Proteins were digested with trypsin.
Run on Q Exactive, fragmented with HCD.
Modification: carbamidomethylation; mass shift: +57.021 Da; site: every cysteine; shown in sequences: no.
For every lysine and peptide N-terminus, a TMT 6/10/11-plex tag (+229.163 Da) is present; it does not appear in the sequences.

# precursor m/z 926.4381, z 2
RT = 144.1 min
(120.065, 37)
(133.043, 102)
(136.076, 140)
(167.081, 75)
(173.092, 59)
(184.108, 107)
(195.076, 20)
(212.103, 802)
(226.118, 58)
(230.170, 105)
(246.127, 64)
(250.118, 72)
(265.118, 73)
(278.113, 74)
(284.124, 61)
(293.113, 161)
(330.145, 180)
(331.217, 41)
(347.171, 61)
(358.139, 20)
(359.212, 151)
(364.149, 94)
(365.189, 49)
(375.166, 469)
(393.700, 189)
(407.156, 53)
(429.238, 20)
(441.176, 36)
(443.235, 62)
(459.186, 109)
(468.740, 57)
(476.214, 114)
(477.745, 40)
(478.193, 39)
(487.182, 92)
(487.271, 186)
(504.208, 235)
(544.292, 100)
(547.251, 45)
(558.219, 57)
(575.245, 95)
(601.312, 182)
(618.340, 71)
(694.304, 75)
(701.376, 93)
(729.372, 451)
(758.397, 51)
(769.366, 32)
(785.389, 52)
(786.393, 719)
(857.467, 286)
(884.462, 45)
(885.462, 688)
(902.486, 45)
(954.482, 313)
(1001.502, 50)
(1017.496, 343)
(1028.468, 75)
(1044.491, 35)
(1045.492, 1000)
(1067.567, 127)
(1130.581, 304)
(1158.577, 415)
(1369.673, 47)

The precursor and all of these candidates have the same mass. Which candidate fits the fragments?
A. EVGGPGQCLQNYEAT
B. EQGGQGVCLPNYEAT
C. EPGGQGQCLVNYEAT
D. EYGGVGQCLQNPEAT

B. b and y ions matched: 3 for A, 12 for B, 3 for C and 2 for D.

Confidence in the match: confident, 99%
Fragment assignments: 1045.492 b8 | 212.103 int(PN) | 786.393 b6 | 885.462 b7 | 375.166 int(PNY) | 729.372 b5 | 1158.577 b9 | 1017.496 a8 | 1130.581 a9 | 857.467 a7 | 504.208 int(PNYE) | 487.271 b2 | 601.312 b4 | 293.113 int(YE) | 359.212 b1 | 136.076 imm(Y) | 184.108 int(PN-CO) | 230.170 cleaved tag | 133.043 imm(C(cam)) | 544.292 b3 | 575.245 int(PNYEA) | 364.149 int(YEA) | 701.376 a5 | 1028.468 b8-NH3 | 694.304 y6 | 278.113 int(NY) | 265.118 int(YE-CO) | 250.118 int(NY-CO) | 173.092 y2-H2O | 407.156 int(NYE) | 758.397 a6 | 1369.673 b11 | 331.217 a1 | 478.193 int(NYEA) | 120.065 y1 | 769.366 b6-NH3